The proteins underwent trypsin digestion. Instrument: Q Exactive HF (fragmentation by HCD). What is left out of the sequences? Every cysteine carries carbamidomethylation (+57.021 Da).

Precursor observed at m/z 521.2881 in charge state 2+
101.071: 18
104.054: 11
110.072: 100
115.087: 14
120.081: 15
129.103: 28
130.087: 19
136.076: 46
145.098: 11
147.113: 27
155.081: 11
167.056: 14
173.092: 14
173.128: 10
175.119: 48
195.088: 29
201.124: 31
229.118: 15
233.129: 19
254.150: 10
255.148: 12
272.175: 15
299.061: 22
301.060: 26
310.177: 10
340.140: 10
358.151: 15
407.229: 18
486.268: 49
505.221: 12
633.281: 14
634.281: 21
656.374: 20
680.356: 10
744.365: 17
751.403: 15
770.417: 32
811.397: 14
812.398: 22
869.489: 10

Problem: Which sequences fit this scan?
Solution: ATVNGLPVDR
Match probability: 99%
Competing matches: -

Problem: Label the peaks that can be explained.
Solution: 145.098 -> a2; 155.081 -> b2-H2O; 173.092 -> b2; 175.119 -> y1; 254.150 -> b3-H2O; 486.268 -> y4; 656.374 -> y6; 770.417 -> y7; 869.489 -> y8